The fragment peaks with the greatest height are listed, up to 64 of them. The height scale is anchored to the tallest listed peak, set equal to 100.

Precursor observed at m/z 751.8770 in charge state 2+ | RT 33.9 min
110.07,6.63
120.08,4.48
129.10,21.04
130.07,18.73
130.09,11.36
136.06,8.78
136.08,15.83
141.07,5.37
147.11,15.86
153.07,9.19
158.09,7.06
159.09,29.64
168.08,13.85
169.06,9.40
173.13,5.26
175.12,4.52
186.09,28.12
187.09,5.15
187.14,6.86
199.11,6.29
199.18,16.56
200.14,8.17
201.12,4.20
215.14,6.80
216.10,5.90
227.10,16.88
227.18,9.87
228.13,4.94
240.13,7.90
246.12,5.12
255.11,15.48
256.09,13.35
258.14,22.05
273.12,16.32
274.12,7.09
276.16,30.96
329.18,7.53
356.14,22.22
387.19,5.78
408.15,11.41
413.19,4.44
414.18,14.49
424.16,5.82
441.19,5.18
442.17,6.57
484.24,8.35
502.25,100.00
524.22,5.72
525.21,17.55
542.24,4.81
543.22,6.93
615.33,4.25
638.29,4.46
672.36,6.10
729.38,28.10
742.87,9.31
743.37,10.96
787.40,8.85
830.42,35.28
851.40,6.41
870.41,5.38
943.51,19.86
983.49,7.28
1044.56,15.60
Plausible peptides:
- QGSWTLTGGLPEEK [99%]
Modifications: none; Theoretical neutral mass: 1501.7413 Da; Explained intensity: 74%; Cleavages seen: 11 of 13; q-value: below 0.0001; Source protein: Carbamoyl phosphate synthase small chain (carA, B6ENC9); Residues: 177-190; Taxon: Aliivibrio salmonicida; Residues the ladder does not order: Q1-G2, P11-E12
Fragment annotation:
129.10 y1-18
130.09 y1-17
147.11 y1
158.09 a2
159.09 immonium W
168.08 b2-18
169.06 b2-17
186.09 b2
187.14 internal TL-28
199.11 internal PE-28
215.14 internal TL
216.10 internal TGG
227.10 internal PE
228.13 internal GGL
246.12 internal SW-28
255.11 b3-18
256.09 b3-17
258.14 y2-18
273.12 b3
274.12 internal SW
276.16 y2
329.18 internal LTGG
356.14 internal PEE
387.19 y3-18
441.19 b4-18
442.17 b4-17
484.24 y4-18
502.25 y4
542.24 b5-18
543.22 b5-17
615.33 y5
672.36 y6
729.38 y7
742.87 precursor-18^2+
743.37 precursor-18^2+ M+1
830.42 y8
870.41 b9-18
943.51 y9
983.49 b10-18
1044.56 y10

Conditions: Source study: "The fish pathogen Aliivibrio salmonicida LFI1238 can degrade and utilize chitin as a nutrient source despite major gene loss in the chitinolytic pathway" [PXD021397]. The sample comes from Aliivibrio salmonicida LFI1238. The study tests whether the fish pathogen Aliivibrio salmonicida LFI1238 can degrade and use chitin despite gene decay in its chitinolytic pathway. Proteomics was done on cultures grown on beta-chitin as the sole carbon source, split into supernatant, cell pellet and substrate-bound fractions, to detect the chitinase and lytic polysaccharide monooxygenases. Experimental condition: strain: LFI1238; medium: minimal medium with 1% beta-chitin as sole carbon source; time: mid-exponential phase. Cleavage enzyme: trypsin. Precursors were fragmented using HCD; instrument: Q Exactive.